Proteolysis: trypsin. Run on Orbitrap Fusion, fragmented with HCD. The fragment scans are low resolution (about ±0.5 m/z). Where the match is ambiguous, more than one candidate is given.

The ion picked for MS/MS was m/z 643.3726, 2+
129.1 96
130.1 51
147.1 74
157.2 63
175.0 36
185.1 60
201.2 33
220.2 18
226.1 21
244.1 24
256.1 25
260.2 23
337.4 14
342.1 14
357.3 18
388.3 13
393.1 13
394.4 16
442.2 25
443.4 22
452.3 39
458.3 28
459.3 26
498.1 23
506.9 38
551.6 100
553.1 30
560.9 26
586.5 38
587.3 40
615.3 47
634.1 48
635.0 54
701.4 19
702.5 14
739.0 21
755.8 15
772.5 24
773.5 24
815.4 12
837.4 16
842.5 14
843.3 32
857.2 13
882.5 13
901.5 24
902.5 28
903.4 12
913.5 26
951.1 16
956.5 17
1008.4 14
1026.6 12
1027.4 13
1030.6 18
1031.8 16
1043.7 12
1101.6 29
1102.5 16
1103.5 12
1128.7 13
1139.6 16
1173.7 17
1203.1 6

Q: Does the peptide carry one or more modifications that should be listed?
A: None.

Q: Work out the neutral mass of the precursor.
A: (m/z − 1.00728) × 2 = 1284.731 Da.

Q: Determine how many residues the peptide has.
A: 12 residues.

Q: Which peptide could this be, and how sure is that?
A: {"LAAEEAKEALLK": "very high"}

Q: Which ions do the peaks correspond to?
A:
| m/z | ion |
|---|---|
| 129.1 | y1-H2O |
| 147.1 | y1 |
| 157.2 | a2 |
| 185.1 | b2 |
| 256.1 | b3 |
| 260.2 | y2 |
| 357.3 | b7++ or a4 |
| 551.6 | y10++ |
| 587.3 | y11++ |
| 634.1 | precursor-H2O++ |
| 701.4 | y6 |
| 772.5 | y7 |
| 842.5 | b8 |
| 901.5 | y8 |
| 913.5 | b9 |
| 1026.6 | b10 |
| 1030.6 | y9 |
| 1101.6 | y10 |
| 1102.5 | y10 isotope |
| 1139.6 | b11 |

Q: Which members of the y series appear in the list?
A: y1, y2, y6, y7, y8, y9, y10 and y11.

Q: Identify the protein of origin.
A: MGC114910 protein (MGC114910, Q4V7Z2), residues 394 to 405 (shared; other genes: 3).

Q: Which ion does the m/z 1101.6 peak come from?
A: The peak at m/z 1101.6 comes from y10, that is, the last 10 residues (AEEAKEALLK), charge 1+.